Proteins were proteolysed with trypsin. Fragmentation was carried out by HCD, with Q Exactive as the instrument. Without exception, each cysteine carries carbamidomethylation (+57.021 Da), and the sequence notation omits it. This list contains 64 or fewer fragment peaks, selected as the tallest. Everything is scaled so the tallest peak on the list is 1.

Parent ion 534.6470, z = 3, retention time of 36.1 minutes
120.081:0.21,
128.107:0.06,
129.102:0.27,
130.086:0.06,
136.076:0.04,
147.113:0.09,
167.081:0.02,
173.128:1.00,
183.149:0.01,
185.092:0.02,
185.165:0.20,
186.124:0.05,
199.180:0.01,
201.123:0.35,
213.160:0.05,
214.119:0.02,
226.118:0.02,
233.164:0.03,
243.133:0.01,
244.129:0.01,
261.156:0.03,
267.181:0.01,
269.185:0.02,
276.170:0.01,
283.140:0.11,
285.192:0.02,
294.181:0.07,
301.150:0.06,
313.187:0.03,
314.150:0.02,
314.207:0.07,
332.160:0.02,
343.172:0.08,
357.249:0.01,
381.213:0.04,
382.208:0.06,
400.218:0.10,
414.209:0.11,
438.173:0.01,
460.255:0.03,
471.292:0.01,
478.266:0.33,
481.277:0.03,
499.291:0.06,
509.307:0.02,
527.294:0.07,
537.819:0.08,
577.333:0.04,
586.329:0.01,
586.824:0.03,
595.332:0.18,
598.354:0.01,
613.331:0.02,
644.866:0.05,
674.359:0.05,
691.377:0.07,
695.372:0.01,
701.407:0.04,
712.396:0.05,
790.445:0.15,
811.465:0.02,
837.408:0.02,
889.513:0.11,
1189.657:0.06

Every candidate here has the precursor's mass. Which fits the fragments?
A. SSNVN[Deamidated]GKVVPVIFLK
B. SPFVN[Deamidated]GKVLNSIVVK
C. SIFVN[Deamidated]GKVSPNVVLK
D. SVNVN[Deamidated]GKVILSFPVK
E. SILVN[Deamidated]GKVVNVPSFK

Best fit: E

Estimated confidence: firm
Explained peaks:
- imm. F, 120.08
- y1-H2O, 129.10
- y1-NH3, 130.09
- y1, 147.11
- int(PS-H2O), 167.08
- a2, 173.13
- int(PS), 185.09
- int(LV-CO), 185.17
- int(GK), 186.12
- b2, 201.12
- int(LV), 213.16
- int(VN), 214.12
- y2-H2O, 276.17
- int(GKV), 285.19
- y2, 294.18
- int(N[Deamidated]GK), 301.15
- int(VVN), 313.19
- int(PSF-H2O), 314.15
- b3, 314.21
- int(PSF), 332.16
- y3, 381.21
- int(VN[Deamidated]GK), 400.22
- y4-H2O, 460.26
- y4, 478.27
- y9^2, 509.31
- y10^2, 537.82
- y5, 577.33
- y11-H2O^2, 586.33
- y11-NH3^2, 586.82
- y11^2, 595.33
- y12^2, 644.87
- y6, 691.38
- y13^2, 701.41
- y7, 790.45
- y8, 889.51
- y11, 1189.66